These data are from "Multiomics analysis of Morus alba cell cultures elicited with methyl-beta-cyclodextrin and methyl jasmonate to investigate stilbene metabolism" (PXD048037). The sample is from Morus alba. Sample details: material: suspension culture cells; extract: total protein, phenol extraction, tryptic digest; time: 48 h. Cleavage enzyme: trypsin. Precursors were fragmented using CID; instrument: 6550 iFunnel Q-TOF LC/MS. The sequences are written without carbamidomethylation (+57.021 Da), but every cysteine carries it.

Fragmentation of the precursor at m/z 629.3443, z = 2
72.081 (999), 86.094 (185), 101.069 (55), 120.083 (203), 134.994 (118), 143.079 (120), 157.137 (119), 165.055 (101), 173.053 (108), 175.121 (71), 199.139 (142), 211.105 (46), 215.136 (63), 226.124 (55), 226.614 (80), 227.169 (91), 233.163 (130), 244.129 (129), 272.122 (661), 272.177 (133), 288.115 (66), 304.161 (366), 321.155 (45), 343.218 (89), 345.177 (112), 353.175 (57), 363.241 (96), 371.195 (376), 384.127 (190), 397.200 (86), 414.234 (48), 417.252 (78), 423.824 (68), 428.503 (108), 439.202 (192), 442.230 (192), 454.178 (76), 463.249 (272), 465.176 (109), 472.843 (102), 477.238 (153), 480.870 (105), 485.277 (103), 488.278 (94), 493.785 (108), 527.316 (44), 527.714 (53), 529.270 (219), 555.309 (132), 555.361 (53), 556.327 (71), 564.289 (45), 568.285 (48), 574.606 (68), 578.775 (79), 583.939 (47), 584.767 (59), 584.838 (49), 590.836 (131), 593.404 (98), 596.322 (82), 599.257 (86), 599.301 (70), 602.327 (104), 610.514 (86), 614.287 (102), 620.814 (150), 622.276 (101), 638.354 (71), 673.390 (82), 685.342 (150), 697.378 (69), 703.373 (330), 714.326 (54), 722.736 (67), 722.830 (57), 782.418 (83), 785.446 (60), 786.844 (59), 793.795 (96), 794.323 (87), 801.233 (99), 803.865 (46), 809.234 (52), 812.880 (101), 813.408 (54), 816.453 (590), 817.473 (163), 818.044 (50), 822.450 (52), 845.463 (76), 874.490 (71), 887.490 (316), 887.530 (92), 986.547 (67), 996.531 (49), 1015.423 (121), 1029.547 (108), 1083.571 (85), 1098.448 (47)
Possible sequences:
1) GDVVAITNALER, firm, 99%
PTMs: none; Elemental formula: C53H92N16O19; Explained intensity: 42%; Bonds covered: 10 of 11; Measured neutral mass: 1256.674 Da; Order not shown by the fragments: G1-D2
Identified fragments:
72.081,imm(V)
86.094,imm(L/I)
173.053,b2
175.121,y1
244.129,a3
272.122,b3
304.161,y2
371.195,b4
414.234,a5
417.252,y3
442.230,b5
485.277,y9-NH3++
488.278,y4
493.785,y9++
527.316,a6
555.309,b6
602.327,y5
638.354,b7-H2O
703.373,y6
816.453,y7
887.490,y8
986.547,y9
1083.571,b11